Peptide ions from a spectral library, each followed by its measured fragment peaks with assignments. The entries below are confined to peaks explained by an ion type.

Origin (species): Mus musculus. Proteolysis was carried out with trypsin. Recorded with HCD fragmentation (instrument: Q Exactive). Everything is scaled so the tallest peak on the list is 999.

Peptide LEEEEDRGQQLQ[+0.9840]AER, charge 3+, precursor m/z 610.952
158.092 39 y1-NH3
175.118 293 y1
201.086 34 int. Q[+0.9840]A
215.138 696 a2
231.097 44 int. EE-CO
241.081 86 int. EE-H2O
243.133 346 b2
259.091 51 int. EE
287.134 35 y2-NH3
304.160 40 y2
358.170 29 y3-NH3
364.190 24 y6-H2O++
372.175 31 b3
375.197 180 y3
486.229 26 y4-H2O
504.239 127 y4
535.272 32 y9-NH3++
543.785 259 y9++
592.785 29 y10-NH3++
601.299 179 y10++
617.322 117 y5
657.310 54 y11-NH3++
665.818 198 y11++
721.337 62 y12-H2O++
728.358 22 y6-NH3
730.340 355 y12++
745.383 65 y6
785.856 244 y13-H2O++
786.354 268 y13-NH3++
794.861 999 y13++
850.376 153 y14-H2O++
850.878 207 y14-H2O++ iso1
859.382 434 y14++
930.463 89 y8
1214.520 48 b10
Reliability: confident, 99%

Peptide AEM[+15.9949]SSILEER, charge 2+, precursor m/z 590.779
84.045 230 immonium E-H2O
86.097 933 immonium L/I
102.055 357 immonium E
112.087 168 immonium R-NH3
158.092 130 y1-NH3
173.091 725 a2
175.118 999 y1
201.086 362 b2
284.123 112 b3-CH4SO
304.160 468 y2
348.121 137 b3
433.200 284 y3
546.286 519 y4
659.374 341 y5
746.403 491 y6
833.434 938 y7
916.474 361 y8-CH4SO
980.471 203 y8
Reliability: confident, 99%

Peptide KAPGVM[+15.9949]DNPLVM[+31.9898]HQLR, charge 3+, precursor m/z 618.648
169.097 122 b4-NH3++
175.118 458 y1
183.112 206 b2-NH3
200.139 263 b2
226.117 112 int. APG
254.149 171 int. PGV
277.163 144 y4++
288.202 165 y2
337.185 111 b4-NH3
401.186 96 int. PGVM[+15.9949]
416.260 272 y3
513.279 269 y8++
516.212 155 int. PGVM[+15.9949]D
552.271 390 y14+++
553.319 584 y4
630.252 443 int. PGVM[+15.9949]DN
716.349 619 y5
779.377 118 y13++
795.902 189 y14-CH4SO++
815.417 999 y6
827.904 216 y14++
828.400 250 y14++ iso1
829.385 284 b8
928.504 96 y7
1025.552 415 y8
1139.594 107 y9
1337.662 119 y11-CH4SO
Reliability: fairly confident, 85%

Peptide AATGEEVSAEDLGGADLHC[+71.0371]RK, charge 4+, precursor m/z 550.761
159.076 225 int. TG
169.060 61 int. GE-H2O
173.091 85 int. AT
187.070 108 int. GE
187.107 68 int. VS
201.086 79 int. AE
227.065 67 int. ED-H2O
244.092 119 int. GAD
245.076 93 int. ED
259.092 70 int. EE
288.118 123 int. TGE
301.113 161 int. GGAD
303.213 70 y2
307.661 90 y4++
316.113 146 int. GEE
364.204 133 y5++
403.145 78 int. SAED
412.182 65 b5-H2O
417.159 152 int. TGEE
430.193 66 b5
477.260 222 y3
485.747 190 y8++
505.250 100 y9-H2O++
514.258 999 y9++
541.225 136 b6-H2O
559.235 90 b6
570.800 310 y10++
614.318 333 y4
628.312 349 y11++
640.291 77 b7-H2O
683.828 151 y12-H2O++
692.835 193 y12++
727.321 72 b8-H2O
727.400 245 y5
728.347 78 y13++
771.870 190 y14++
842.433 122 y6
970.482 95 y8
1027.509 279 y9
Reliability: fairly confident, 90%

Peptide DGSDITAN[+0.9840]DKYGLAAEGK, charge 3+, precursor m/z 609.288
129.102 999 y1-H2O
130.086 390 y1-NH3
136.075 237 immonium Y
145.060 379 a2
145.097 256 int. TA-CO
147.112 453 y1
171.112 178 int. GL
173.055 686 b2
173.091 270 int. TA
186.123 170 y2-H2O
187.106 165 y2-NH3
197.127 143 int. IT-H2O
201.122 804 int. DI-CO
204.133 684 y2
215.138 173 int. IT
229.117 473 int. DI
242.076 342 b3-H2O
242.149 170 int. GLA
244.128 201 int. DK
260.087 291 b3
315.165 169 y3-H2O
333.176 178 y3
357.102 377 b4-H2O
375.114 537 b4
404.213 173 y4
475.249 327 y5
526.275 228 y10++
583.787 244 y11++
619.307 241 y12++
645.355 597 y7
669.827 270 y13++
808.417 516 y8
936.516 159 y9
Reliability: confident, 98%